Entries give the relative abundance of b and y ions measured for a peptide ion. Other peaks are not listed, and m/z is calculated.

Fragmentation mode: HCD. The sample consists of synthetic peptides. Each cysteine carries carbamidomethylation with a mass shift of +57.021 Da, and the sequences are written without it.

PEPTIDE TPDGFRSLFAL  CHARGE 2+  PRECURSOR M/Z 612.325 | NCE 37
1122.594   23 y10
1092.547   17 b10
1025.542   100 y9
1021.510   38 b9
910.515   75 y8
874.442   47 b8
853.493   11 y7
761.358   17 b7
706.425   11 y6
674.326   7 b6
561.801   18 y10²⁺
546.777   3 b10²⁺
518.225   1 b5
511.259   11 b9²⁺
437.725   25 b8²⁺
381.182   12 b7²⁺
371.156   4 b4
350.207   4 y3
337.666   2 b6²⁺
314.135   12 b3
203.139   68 y2
199.108   27 b2
132.102   78 y1

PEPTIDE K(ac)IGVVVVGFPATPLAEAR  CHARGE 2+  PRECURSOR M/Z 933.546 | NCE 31
1582.895   17 y16
1525.874   2 y15
1426.805   45 y14
1327.737   59 y13
1228.668   63 y12
1129.600   100 y11
1072.579   24 y10
941.582   2 b9
925.510   76 y9
828.457   4 y8
794.513   2 b8
757.420   3 y7
737.492   2 b7
656.373   11 y6
638.424   13 b6
539.355   20 b5
446.236   1 y4
440.287   23 b4
375.199   3 y3
341.218   27 b3
284.197   26 b2
246.156   9 y2
175.119   3 y1

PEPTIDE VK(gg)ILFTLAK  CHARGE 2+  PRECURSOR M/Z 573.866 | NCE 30
1047.656   11 y8
1000.619   4 b8
929.582   5 b7
816.498   7 b6
805.518   100 y7
715.450   3 b5
692.434   42 y6
579.350   20 y5
568.382   4 b4
524.332   32 y8²⁺
455.298   11 b3
432.282   10 y4
408.753   2 b6²⁺
342.214   19 b2
331.234   6 y3
218.150   18 y2
147.113   16 y1

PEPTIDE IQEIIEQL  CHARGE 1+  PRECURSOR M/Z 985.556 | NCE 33
726.403   4 b6
597.361   5 b5
502.287   2 y4
484.277   42 b4
389.203   2 y3
371.193   100 b3
260.160   7 y2
242.150   40 b2

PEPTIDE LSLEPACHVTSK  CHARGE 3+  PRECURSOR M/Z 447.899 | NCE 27
1028.483   4 y9
899.440   44 y8
802.388   6 y7
731.350   7 y6
614.803   14 y11²⁺
611.340   1 b6
571.287   8 y10²⁺
514.745   5 y9²⁺
450.224   100 y8²⁺
443.250   1 b4
434.261   3 y4
401.697   2 y7²⁺
366.179   2 y6²⁺
335.193   6 y3
234.145   4 y2
201.123   30 b2
147.113   3 y1

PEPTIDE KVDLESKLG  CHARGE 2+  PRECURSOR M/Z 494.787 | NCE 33
860.472   33 y8
800.451   100 b7
761.404   73 y7
646.377   20 y6
585.324   40 b5
533.293   20 y5
456.282   20 b4
404.250   47 y4
343.198   33 b3
317.218   40 y3
228.171   27 b2
189.123   73 y2

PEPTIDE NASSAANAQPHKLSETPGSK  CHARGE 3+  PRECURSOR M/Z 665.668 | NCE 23
940.977   3 y19²⁺
905.458   100 y18²⁺
861.942   48 y17²⁺
818.425   24 y8
815.364   1 b9
782.908   31 y15²⁺
747.389   13 y14²⁺
705.341   2 y7
690.367   6 y13²⁺
687.306   1 b8
654.849   4 y12²⁺
645.831   4 b13²⁺
590.820   10 y11²⁺
589.289   2 b12²⁺
502.226   2 b6
489.267   1 y5
473.764   2 y9²⁺
431.188   4 b5
388.219   1 y4
360.151   3 b4
273.119   6 b3
186.087   39 b2

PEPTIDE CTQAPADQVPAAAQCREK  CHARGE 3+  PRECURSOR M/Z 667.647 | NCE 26
1129.578   1 y10
1030.510   19 y9
971.425   2 b9
933.457   1 y8
920.952   3 y17²⁺
872.357   4 b8
870.428   19 y16²⁺
862.420   13 y7
806.399   36 y15²⁺
791.383   2 y6
770.880   100 y14²⁺
722.354   2 y13²⁺
686.836   3 y12²⁺
629.322   2 y11²⁺
515.759   14 y9²⁺
461.181   19 b4
390.144   13 b3
262.086   11 b2

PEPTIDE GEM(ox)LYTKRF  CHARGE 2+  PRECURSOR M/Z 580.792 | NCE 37
974.513   7 y7
827.477   60 y6
714.393   100 y5
551.330   55 y4
498.253   1 b8²⁺
487.760   12 y7²⁺
450.282   14 y3
447.191   3 b4
414.242   6 y6²⁺
357.700   5 y5²⁺
334.107   37 b3
322.187   10 y2
187.071   32 b2
166.086   1 y1